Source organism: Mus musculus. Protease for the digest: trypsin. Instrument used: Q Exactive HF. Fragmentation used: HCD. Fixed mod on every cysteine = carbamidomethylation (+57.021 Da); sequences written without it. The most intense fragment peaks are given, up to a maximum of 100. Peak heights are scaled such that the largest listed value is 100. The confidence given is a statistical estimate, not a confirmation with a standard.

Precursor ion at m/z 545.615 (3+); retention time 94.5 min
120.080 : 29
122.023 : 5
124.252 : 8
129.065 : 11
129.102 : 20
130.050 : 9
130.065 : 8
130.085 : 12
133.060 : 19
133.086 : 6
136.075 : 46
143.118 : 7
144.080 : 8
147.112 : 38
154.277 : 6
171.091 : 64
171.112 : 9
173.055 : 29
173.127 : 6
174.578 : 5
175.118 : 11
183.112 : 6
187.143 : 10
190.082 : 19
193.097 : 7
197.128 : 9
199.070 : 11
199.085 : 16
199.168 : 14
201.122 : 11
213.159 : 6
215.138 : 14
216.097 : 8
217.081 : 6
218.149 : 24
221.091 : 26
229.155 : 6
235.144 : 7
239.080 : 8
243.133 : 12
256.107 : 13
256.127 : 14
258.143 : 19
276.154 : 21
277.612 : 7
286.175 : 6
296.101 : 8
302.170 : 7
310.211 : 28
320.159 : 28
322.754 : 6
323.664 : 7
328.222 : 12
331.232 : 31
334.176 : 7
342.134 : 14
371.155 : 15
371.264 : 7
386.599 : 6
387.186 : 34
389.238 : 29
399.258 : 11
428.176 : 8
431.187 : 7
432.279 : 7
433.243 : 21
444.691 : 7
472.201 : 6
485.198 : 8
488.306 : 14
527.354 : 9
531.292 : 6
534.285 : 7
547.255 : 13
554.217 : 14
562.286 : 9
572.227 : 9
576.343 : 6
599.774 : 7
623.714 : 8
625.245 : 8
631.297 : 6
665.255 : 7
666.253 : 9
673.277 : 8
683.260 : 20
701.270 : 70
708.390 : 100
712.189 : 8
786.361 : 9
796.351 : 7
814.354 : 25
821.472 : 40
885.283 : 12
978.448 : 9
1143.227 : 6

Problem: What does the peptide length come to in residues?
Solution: The peptide has 16 residues.

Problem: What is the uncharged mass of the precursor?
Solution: The calculation (m/z − 1.00728) × 3 returns 1633.823 Da.

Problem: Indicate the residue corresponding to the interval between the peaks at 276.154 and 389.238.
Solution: Peak-to-peak difference 113.084; matches leucine or isoleucine (L/I), residue mass 113.084.

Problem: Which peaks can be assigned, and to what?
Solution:
* 129.102 = y1-H2O
* 130.085 = y1-NH3
* 136.075 = imm. Y
* 147.112 = y1
* 256.127 = b3
* 258.143 = y2-H2O
* 276.154 = y2
* 320.159 = internal GYV
* 334.176 = internal LGY
* 371.155 = b4
* 387.186 = internal GSEI
* 389.238 = y3
* 428.176 = b5
* 433.243 = internal LGYV
* 485.198 = b6
* 488.306 = y4
* 554.217 = b7-H2O
* 572.227 = b7
* 673.277 = a8
* 683.260 = b8-H2O
* 701.270 = b8
* 708.390 = y6
* 786.361 = a9
* 796.351 = b9-H2O
* 814.354 = b9
* 821.472 = y7

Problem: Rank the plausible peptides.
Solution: PASDGGSEILGYVLEK
Assignment confidence: confident